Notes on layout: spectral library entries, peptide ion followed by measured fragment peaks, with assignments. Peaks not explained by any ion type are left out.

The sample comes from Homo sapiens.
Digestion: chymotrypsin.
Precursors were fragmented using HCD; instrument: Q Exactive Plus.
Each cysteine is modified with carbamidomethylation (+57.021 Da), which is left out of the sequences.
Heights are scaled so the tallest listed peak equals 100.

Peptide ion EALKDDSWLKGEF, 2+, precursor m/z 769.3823
{102.0555, 22} "a1"
{120.0810, 75} "imm(F)"
{159.0914, 37} "imm(W)"
{166.0862, 62} "y1"
{173.0921, 33} "a2"
{201.0869, 72} "b2"
{277.1172, 29} "y2-H2O"
{480.2451, 100} "y4"
{593.3324, 29} "y5"
{612.7982, 21} "y10(2+)"
{613.3132, 30} "b11-H2O(2+)"
{669.3408, 27} "y11(2+)"
{669.8438, 29} "y11(2+) isotope"
{678.3334, 24} "b12-NH3(2+)"
{760.3746, 42} "prec-H2O(2+)"
{760.8737, 53} "prec-NH3(2+)"
{1058.5215, 39} "b9"
{1096.4878, 28} "y9"
{1224.6007, 22} "y10"
Confidence: 99%

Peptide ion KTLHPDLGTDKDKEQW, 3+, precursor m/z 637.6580
{101.0713, 30} "imm(Q)"
{110.0715, 63} "imm(H)"
{159.0915, 51} "imm(W)"
{205.0969, 52} "y1"
{213.0866, 32} "int. PD"
{230.1488, 16} "b2"
{251.1499, 48} "int. LH"
{315.1437, 27} "y2-H2O"
{316.1279, 28} "y2-NH3"
{333.1573, 14} "y2"
{338.1772, 17} "b6-NH3(2+)"
{346.6893, 25} "b6(2+)"
{352.1973, 48} "int. TLH"
{452.2992, 18} "a4"
{462.2822, 14} "b4-H2O"
{480.2919, 100} "b4"
{610.3004, 45} "y10(2+)"
{631.6529, 24} "prec-H2O(3+)"
{631.9864, 78} "prec-NH3(3+)"
{692.3718, 35} "b6"
{705.3209, 28} "y5"
{707.3337, 14} "y12-H2O(2+)"
{707.8273, 19} "y12-NH3(2+)"
{716.3405, 85} "y12(2+)"
{775.8673, 24} "y13-H2O(2+)"
{780.9012, 19} "b14-H2O(2+)"
{784.8708, 24} "y13(2+)"
{789.8991, 14} "b14(2+)"
{790.4044, 16} "b14(2+) isotope"
{833.4103, 21} "y6"
{845.4283, 19} "b15-NH3(2+)"
{853.9362, 19} "b15(2+)"
{854.4400, 23} "b15(2+) isotope"
{883.4231, 14} "y15-NH3(2+)"
{891.9328, 30} "y15(2+)"
{948.4437, 16} "y7"
{1078.5522, 13} "b10"
{1106.5111, 21} "y9"
{1431.6632, 25} "y12"
Confidence: 99%